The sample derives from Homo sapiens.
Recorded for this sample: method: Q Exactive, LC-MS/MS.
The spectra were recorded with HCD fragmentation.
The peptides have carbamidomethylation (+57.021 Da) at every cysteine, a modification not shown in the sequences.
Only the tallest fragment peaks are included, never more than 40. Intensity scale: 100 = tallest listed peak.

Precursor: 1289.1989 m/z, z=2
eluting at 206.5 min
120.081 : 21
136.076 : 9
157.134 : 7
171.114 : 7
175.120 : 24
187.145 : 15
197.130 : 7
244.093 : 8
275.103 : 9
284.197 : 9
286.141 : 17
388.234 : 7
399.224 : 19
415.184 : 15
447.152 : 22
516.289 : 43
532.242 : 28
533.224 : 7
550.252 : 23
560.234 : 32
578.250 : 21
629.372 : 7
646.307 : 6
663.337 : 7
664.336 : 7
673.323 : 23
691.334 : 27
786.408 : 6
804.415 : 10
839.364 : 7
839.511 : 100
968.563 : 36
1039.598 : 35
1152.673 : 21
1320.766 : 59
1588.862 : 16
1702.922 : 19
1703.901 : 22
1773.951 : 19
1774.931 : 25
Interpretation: EYDGILIAGGPGNPALAEPLIQNVR
P(correct): 99%
Matched intensity: 78%
Backbone bonds with an ion: 14 of 24
Source protein: Carbamoyl-phosphate synthase [ammonia], mitochondrial (CPS1, P31327)
Location: 255-279
Order not fixed by the main ion series: E1-I5, P11-N13, P14-A15, P19-L20, N23-V24
Fragment ions:
| m/z | ion |
|---|---|
| 839.511 | y7+ |
| 1320.766 | y12+ |
| 516.289 | y4+ |
| 968.563 | y8+ |
| 1039.598 | y9+ |
| 560.234 | b5-H2O+ |
| 691.334 | b6+ |
| 175.120 | y1+ |
| 673.323 | b6-H2O+ |
| 550.252 | a5+ |
| 447.152 | b4-H2O+ |
| 578.250 | b5+ |
| 1152.673 | y10+ |
| 399.224 | int(DGIL) |
| 1773.951 | y18+ |
| 1702.922 | y17+ |
| 286.141 | int(DGI) |
| 1588.862 | y15+ |
| 804.415 | b7+ |
| 136.076 | immonium Y |
| 284.197 | int(GIL) |
| 275.103 | b2-H2O+ |
| 388.234 | y3+ |
| 629.372 | y5+ |
| 171.114 | int(GI) |
| 663.337 | a6+ |
| 786.408 | b7-H2O+ |